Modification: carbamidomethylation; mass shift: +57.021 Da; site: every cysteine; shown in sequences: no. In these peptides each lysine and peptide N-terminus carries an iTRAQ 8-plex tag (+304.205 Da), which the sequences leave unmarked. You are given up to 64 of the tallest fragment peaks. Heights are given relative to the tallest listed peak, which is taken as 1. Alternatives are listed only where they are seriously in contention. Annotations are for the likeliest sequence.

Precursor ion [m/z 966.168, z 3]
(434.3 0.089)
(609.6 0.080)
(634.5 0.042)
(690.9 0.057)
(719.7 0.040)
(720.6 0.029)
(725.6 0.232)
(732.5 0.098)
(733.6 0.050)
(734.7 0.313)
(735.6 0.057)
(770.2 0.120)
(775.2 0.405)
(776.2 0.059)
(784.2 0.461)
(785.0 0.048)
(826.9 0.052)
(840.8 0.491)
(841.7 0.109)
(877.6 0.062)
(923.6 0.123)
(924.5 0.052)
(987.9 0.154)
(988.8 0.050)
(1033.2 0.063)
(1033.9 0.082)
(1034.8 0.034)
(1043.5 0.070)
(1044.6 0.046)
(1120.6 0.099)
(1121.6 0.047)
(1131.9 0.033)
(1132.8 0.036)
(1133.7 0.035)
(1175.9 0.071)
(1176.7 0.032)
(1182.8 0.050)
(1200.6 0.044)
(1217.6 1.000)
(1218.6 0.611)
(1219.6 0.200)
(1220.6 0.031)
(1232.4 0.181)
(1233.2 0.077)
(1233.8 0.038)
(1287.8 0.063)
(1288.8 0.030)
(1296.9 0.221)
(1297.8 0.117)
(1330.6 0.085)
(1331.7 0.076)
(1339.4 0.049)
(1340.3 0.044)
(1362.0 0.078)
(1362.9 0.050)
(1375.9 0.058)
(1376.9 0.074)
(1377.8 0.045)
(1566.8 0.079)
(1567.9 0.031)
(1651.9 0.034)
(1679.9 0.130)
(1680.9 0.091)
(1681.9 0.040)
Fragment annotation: 877.6 [y6+]; 1033.9 [y8+ +GV]; 1120.6 [y9+ +S]; 1217.6 [y10+ +P]; 609.6 [y10++]; 1330.6 [y11+ +I]; 987.9 [y17++]; 1175.9 [y21++]; 1232.4 [y22++ +L]; 434.3 [b1+ +E]; 923.6 [b6+]; 690.9 [b10++]; 734.7 [b11++ +S]; 1566.8 [b12+ +V]; 784.2 [b12++]; 1679.9 [b13+ +I]; 840.8 [b13++]; 1362.0 [b22++]; 732.5 [y5-NH3+]; 1200.6 [y10-NH3+]; 725.6 [b11-H2O++]; 775.2 [b12-H2O++]; 733.6 [y5-NH3+ M+1]; 924.5 [b6+ M+1]; 1034.8 [y8+ M+1]; 1121.6 [y9+ M+1]; 1218.6 [y10+ M+1]; 1331.7 [y11+ M+1]; 1567.9 [b12+ M+1]; 1680.9 [b13+ M+1]
Best hit: ELSSSDRSTLSVIPSGVQW[Dioxidation]IQDR 80%; else another sequence or form 20%
Measured neutral mass: 2895.482 Da

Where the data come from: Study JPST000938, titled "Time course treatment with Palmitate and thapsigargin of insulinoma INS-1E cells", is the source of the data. The sample material stems from Rattus rattus. Conditions of this sample: material: INS-1E insulinoma cells; strain: INS-1E. The enzyme used for digestion was trypsin. The peptide ions were fragmented by CID; the mass spectrometer was LTQ Orbitrap Velos. Expect fragment mass errors of up to 0.5 m/z.